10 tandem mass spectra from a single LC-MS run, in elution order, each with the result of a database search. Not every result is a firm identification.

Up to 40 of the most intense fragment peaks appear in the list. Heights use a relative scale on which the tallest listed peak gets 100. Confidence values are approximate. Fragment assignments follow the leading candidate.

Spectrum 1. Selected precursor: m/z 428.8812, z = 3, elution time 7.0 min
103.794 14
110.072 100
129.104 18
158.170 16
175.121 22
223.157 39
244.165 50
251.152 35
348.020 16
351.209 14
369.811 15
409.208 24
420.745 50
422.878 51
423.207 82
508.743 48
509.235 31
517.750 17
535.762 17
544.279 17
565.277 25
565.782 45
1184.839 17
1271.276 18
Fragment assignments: nothing assigned
Best candidate: unknown

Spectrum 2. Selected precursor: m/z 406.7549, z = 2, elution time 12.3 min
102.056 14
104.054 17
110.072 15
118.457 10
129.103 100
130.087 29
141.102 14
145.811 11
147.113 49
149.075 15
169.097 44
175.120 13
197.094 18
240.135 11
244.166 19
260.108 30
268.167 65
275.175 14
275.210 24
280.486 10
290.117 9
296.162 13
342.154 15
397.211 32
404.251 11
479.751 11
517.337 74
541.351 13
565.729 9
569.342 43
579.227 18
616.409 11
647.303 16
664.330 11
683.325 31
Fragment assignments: nothing assigned
Best candidate: none found

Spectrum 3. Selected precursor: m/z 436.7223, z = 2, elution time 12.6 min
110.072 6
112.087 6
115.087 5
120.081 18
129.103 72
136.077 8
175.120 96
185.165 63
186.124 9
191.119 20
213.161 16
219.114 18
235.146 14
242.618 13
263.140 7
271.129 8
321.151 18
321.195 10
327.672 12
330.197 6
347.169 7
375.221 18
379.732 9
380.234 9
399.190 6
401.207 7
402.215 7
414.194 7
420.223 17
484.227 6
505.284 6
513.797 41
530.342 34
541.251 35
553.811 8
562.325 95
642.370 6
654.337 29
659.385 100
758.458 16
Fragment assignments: 110.072 = imm(H), 112.087 = imm(R-NH3), 120.081 = imm(F), 175.120 = y1, 191.119 = a2, 219.114 = b2, 242.618 = y4++, 271.129 = y5++, 327.672 = y6++, 347.169 = y3, 401.207 = y7++, 484.227 = y4, 541.251 = y5, 654.337 = y6
Best candidate: AFLGHGDR (probable)
Molecular formula: C38H57N13O11
Precursor error: -0.0 ppm
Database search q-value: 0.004
Protein: Stage II sporulation protein E (SpoIIE) (SAMN02745219_02960, A0A1M6KRX7)

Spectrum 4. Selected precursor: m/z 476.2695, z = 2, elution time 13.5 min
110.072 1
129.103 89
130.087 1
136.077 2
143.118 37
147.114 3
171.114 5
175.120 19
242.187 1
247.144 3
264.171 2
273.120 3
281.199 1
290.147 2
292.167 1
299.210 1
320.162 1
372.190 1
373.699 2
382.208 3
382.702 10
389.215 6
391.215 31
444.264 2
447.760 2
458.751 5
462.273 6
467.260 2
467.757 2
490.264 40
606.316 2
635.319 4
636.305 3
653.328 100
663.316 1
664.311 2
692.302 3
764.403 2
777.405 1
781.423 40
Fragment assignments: nothing assigned
Best candidate: unknown

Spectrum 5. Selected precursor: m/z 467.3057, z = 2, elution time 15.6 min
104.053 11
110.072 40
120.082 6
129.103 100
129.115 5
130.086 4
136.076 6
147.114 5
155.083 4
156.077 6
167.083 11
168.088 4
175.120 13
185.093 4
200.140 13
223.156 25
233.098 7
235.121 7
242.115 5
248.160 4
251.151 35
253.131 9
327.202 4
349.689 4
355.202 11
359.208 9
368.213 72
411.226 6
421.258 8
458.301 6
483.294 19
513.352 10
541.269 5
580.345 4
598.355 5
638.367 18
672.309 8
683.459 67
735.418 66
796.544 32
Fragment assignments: 110.072 = imm(H), 129.103 = y1-H2O, 129.115 = imm(R), 130.086 = y1-NH3, 147.114 = y1, 223.156 = a2, 251.151 = b2, 421.258 = b3, 458.301 = parent-H2O++, 513.352 = y4, 683.459 = y5, 796.544 = y6
Best candidate: HLK(ac)LPRK (likely)

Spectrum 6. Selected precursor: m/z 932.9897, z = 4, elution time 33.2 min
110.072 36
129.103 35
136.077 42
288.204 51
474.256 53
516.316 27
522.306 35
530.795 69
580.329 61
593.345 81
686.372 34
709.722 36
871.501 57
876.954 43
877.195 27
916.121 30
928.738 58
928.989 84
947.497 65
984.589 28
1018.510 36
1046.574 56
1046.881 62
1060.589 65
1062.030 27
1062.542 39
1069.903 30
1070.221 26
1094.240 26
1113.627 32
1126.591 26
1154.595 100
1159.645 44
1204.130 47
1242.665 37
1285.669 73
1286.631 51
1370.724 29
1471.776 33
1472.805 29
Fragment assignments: nothing assigned
Best candidate: not identified

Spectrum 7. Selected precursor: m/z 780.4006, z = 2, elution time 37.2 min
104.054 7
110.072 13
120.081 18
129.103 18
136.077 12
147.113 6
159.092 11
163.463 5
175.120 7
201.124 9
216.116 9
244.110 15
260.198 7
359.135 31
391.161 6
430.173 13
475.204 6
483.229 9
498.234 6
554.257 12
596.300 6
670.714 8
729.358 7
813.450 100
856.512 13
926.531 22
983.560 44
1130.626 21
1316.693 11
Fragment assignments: nothing assigned
Best candidate: unidentified

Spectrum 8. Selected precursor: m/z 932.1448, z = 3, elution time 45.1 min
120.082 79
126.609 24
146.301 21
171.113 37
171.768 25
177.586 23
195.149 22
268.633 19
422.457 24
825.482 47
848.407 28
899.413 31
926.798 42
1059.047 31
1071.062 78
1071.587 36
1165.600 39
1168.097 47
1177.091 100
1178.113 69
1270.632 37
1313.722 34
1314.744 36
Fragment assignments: nothing assigned
Best candidate: unknown

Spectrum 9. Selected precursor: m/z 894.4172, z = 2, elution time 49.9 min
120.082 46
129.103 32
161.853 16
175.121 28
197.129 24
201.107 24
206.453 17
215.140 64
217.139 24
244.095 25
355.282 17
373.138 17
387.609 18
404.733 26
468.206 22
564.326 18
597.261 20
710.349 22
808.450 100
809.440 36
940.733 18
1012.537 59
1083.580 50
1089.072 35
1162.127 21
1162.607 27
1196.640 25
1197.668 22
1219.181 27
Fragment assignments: nothing assigned
Best candidate: unidentified

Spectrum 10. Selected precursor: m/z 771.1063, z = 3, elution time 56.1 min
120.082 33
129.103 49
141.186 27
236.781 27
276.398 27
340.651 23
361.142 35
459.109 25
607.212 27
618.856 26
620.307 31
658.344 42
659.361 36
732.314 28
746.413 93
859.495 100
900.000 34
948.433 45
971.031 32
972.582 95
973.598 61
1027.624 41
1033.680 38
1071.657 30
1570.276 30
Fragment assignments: 129.103 = y1-H2O, 361.142 = b4, 658.344 = b7, 659.361 = y6, 746.413 = y7, 859.495 = y8, 972.582 = y9, 1071.657 = y10
Best candidate: SGTDIALLNGLANVIISEGLVNK (probable)
Molecular formula: C101H175N27O34
Precursor error: +7.6 ppm
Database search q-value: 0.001
Protein: Formate dehydrogenase (NADP) alpha subunit (SAMN02745219_03250, A0A1M6LVE9)

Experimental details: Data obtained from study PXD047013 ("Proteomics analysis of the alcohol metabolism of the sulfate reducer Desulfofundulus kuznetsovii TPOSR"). Sample species: Desulfofundulus sp. TPOSR. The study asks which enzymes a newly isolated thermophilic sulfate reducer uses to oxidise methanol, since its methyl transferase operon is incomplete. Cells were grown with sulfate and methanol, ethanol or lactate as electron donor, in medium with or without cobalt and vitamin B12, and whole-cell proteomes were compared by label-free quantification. Sample conditions: strain: TPOSR (DSM 110707); genome: GCF_011393055.1; material: cells; treatment: lactate (20 mM) as electron donor; time: mid-exponential phase. The sample was digested using trypsin. Fragment spectra were generated by HCD and measured on Orbitrap Exploris 480.